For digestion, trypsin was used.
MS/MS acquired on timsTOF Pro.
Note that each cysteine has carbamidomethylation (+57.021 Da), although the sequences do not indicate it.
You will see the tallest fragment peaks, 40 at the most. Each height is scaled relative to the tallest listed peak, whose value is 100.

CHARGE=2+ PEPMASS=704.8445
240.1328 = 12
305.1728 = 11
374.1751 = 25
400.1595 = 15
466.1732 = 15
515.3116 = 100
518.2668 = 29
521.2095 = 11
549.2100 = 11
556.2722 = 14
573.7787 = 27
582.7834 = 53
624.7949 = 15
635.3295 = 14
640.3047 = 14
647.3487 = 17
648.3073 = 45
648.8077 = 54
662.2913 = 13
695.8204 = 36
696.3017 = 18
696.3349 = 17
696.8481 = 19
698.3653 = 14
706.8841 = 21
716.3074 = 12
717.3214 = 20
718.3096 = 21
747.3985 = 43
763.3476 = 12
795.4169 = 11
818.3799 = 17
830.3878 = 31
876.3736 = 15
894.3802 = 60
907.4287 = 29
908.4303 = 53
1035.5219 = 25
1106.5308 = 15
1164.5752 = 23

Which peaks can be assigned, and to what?
m/z 515.3116: y5
m/z 894.3802: b7
m/z 648.8077: y11(2+) iso1
m/z 582.7834: y10(2+)
m/z 648.3073: y11(2+)
m/z 747.3985: y7
m/z 518.2668: y9(2+)
m/z 907.4287: y8
m/z 573.7787: y10-H2O(2+)
m/z 374.1751: b3
m/z 1035.5219: y9
m/z 1164.5752: y10
m/z 696.3349: precursor-NH3(2+)
m/z 876.3736: b7-H2O
m/z 662.2913: b5
m/z 763.3476: b6
m/z 549.2100: int MEKC

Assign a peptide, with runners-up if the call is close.
IMEKCTMPLTGK
Certainty: near certain, 99%

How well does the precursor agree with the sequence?
The calculated m/z equals 704.8535; accordingly, the error equals -12.7 ppm.

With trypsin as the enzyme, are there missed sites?
It contains 1, located after K4.

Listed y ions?
y5, y7, y8, y9, y10 and y11.